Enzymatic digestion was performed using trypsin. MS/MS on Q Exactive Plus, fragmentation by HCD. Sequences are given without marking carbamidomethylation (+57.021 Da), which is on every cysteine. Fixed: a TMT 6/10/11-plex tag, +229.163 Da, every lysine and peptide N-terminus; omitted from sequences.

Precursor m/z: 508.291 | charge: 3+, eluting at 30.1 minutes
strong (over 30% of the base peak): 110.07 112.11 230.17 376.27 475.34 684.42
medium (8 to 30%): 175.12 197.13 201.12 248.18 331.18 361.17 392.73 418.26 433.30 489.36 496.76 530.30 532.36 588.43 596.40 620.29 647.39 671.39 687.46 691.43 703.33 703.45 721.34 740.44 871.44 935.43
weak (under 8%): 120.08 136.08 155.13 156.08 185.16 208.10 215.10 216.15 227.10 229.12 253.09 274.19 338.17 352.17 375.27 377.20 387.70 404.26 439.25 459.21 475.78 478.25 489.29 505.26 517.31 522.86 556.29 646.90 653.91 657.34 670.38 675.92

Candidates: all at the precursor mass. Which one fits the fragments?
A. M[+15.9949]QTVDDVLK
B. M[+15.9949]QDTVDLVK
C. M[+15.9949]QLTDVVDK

The answer is M[+15.9949]QDTVDLVK, option B.

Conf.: 0.99
Explained peaks: [(230.17, "cleaved tag"), (376.27, "y(1)"), (377.20, "b(1)"), (475.34, "y(2)"), (505.26, "b(2)"), (556.29, "b(3)-CH4SO"), (588.43, "y(3)"), (620.29, "b(3)"), (657.34, "b(4)-CH4SO"), (703.33, "b(4)-H2O"), (703.45, "y(4)"), (721.34, "b(4)"), (871.44, "b(6)-CH4SO"), (935.43, "b(6)")]